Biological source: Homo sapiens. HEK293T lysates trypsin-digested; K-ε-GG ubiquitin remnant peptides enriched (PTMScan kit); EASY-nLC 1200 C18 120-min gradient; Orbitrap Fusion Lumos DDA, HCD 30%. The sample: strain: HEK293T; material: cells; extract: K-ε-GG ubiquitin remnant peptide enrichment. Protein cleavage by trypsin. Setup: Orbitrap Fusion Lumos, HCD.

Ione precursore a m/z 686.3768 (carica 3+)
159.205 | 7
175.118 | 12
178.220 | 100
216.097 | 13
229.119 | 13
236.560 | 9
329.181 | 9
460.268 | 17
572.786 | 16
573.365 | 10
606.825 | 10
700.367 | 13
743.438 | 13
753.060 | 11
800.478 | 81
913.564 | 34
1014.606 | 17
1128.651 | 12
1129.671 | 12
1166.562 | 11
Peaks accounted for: 175.118 = y1 +R; 460.268 = y3 +VW; 800.478 = y6 +LNL; 913.564 = y7 +L; 1014.606 = y8 +T; 1128.651 = y9 +N; 229.119 = b2 +LD; 700.367 = b5 +TK(gg)Q; 572.786 = b9++; 216.097 = internal TN; 329.181 = internal NTL
Best hit: LDTK(gg)QQTNTLLNLVWR
Estimated probability: 0.99
Modifications: a diglycine remnant of ubiquitin on K4
Chemical formula: C90H149N27O28
Cleavages seen: 8 of 15
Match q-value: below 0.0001
Organism: Homo sapiens
Precursor neutral mass: 2056.109 Da
Order taken from the database: L1-D2, T3-Q5, Q6-T7, L11-L13, V14-W15